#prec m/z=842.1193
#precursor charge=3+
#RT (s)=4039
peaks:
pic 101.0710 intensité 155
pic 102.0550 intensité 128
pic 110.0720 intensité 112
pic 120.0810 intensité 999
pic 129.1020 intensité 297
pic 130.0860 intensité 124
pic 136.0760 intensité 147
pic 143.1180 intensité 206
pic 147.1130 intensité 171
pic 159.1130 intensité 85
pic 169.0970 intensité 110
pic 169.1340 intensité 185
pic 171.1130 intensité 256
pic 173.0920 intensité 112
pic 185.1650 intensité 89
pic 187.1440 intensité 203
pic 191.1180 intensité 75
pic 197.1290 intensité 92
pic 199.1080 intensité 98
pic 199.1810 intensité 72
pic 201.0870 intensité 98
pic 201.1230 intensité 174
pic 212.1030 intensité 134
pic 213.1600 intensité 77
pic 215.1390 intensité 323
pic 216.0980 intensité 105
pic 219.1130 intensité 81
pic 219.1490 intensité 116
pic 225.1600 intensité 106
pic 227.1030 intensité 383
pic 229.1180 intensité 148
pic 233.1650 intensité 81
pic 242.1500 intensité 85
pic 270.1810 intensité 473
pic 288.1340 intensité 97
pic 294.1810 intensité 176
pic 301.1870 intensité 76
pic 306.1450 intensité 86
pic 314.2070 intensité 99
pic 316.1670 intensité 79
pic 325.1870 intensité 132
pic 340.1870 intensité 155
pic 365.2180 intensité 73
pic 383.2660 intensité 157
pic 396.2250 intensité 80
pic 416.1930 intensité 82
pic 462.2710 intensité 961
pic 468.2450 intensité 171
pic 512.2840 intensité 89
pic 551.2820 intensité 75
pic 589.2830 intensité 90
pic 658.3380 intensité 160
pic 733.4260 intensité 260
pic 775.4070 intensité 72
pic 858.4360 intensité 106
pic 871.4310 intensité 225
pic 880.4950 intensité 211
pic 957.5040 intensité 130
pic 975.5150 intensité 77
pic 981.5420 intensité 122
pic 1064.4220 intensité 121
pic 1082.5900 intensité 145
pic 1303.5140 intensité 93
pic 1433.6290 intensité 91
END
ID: TLVEQGFTVPEIQTTFGTIPAFK (99%)
Modified residues: none
Formula: C118H182N26O35
Calculated mass: 2523.3261 Da
Error: +3.9 ppm
Share of listed intensity explained: 64%
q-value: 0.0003
Stretches of unproven order: T1-L2, E4-V9, P10-Q13, G17-I19
Peaks accounted for: immonium F (120.08), y(4) (462.27), PE internal (227.10), b(2) (215.14), y(1)-H2O (129.10), y(7) (733.43), y(8) (880.50), a(2) (187.14), y(2) (294.18), TV internal (201.12), PEIQ internal (468.25), y(1) (147.11), PEI internal (340.19), immonium Q (101.07), VE internal (229.12), y(10) (1082.59), b(9)-H2O (957.50), immonium E (102.06), y(1)-NH3 (130.09), y(9) (981.54), PA internal (169.10), b(8)-H2O (858.44), b(3) (314.21), PE-CO internal (199.11), GFT-H2O internal (288.13), b(2)-H2O (197.13), LV-CO internal (185.17), GFT internal (306.15), IQ internal (242.15), AF internal (219.11), PAF internal (316.17), LV internal (213.16), b(9) (975.52), AF-CO internal (191.12), y(3) (365.22)

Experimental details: Proteins were proteolysed with trypsin. The spectra were recorded on Q Exactive HF-X.